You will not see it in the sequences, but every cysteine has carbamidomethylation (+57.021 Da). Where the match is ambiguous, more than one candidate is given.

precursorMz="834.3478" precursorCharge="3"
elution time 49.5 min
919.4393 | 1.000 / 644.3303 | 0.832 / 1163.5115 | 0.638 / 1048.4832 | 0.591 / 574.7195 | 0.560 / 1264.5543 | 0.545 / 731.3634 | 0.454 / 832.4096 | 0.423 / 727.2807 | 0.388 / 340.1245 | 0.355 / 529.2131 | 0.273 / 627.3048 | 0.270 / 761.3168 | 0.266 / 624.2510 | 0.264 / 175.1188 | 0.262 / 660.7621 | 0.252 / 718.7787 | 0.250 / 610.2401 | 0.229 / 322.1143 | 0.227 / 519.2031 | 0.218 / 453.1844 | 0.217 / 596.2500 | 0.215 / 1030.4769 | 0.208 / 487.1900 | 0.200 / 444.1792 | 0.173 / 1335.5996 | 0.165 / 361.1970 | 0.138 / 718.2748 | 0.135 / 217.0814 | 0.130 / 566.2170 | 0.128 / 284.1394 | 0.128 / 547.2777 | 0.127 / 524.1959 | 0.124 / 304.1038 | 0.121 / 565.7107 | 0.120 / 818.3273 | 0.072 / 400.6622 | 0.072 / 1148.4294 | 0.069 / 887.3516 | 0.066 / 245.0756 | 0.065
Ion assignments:
175.1188	y1 +R
361.1970	y2 +W
547.2777	y3 +W
644.3303	y4 +P
731.3634	y5 +S
832.4096	y6 +T
919.4393	y7 +S
1048.4832	y8 +E
1163.5115	y9 +D
1264.5543	y10 +T
1335.5996	y11 +A
340.1245	b3 +DSH
487.1900	b4 +F
624.2510	b5 +H
761.3168	b6 +H
818.3273	b7 +G
453.1844	b8(2+) +S
727.2807	b13(2+)
627.3048	y4-NH3
1030.4769	y8-H2O
322.1143	b3-H2O
400.6622	b7-H2O(2+)
887.3516	b8-H2O
444.1792	b8-H2O(2+)
524.1959	b9-H2O(2+)
1148.4294	b10-H2O
574.7195	b10-H2O(2+)
610.2401	b11-H2O(2+)
660.7621	b12-H2O(2+)
718.2748	b13-H2O(2+)
217.0814	int. TD
245.0756	int. DE
284.1394	int. PW
Best hit: DSHFHHGSCTATDESTSPWWR [confident, 99%]
Mods: only the fixed ones | Formula: C107H145N33O36S | Monoisotopic mass: 2500.0251 Da | Mass error: -1.4 ppm | Matched intensity: 88% | Backbone bonds with an ion: 17 of 20 | Order not fixed by the main ion series: D1-H3, C9-T10

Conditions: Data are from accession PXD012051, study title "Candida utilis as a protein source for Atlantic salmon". The sample was taken from Salmo salar. Atlantic salmon were fed a fishmeal control diet or diets with soybean meal and/or Candida utilis yeast to study distal intestine responses and plasma proteome changes. Plasma from four fish per diet (fishmeal, soybean meal, soybean meal plus 200 g/kg C. utilis, fishmeal plus 200 g/kg C. utilis) was sampled after 30 days of feeding and analysed by label-free proteomics. Recorded for this sample: material: blood plasma. Protease used: trypsin. The measurements were made on Q Exactive.